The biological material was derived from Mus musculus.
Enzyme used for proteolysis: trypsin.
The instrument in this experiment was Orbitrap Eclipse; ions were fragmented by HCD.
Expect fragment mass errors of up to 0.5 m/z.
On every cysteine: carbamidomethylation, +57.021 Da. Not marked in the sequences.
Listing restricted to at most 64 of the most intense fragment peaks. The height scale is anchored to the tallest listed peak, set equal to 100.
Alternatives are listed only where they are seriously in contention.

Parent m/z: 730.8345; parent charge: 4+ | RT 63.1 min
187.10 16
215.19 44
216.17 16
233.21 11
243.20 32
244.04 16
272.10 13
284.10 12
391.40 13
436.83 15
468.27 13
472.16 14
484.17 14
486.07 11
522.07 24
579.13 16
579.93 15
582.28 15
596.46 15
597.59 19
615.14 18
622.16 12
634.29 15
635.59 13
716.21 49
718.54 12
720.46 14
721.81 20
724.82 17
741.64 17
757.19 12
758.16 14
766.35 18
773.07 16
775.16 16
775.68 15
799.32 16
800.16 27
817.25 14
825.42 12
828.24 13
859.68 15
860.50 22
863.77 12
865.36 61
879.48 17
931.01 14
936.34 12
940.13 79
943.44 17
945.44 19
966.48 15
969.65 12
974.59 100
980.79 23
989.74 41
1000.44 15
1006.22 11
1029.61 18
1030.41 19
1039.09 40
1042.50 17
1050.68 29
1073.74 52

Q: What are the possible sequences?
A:
- QGQSITCPAVCNFQTGEYIMVHDHK: 0.99

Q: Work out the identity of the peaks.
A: 940.13 = y15++ or b17++ | 1073.74 = y18++ | 716.21 = y18+++ | 989.74 = y16++ | 766.35 = y6 | 1042.50 = y8 or b10 | 879.48 = y7 | 943.44 = b9 | 931.01 = b17-H2O++ or y15-H2O++ | 284.10 = y2

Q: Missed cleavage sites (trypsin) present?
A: None present.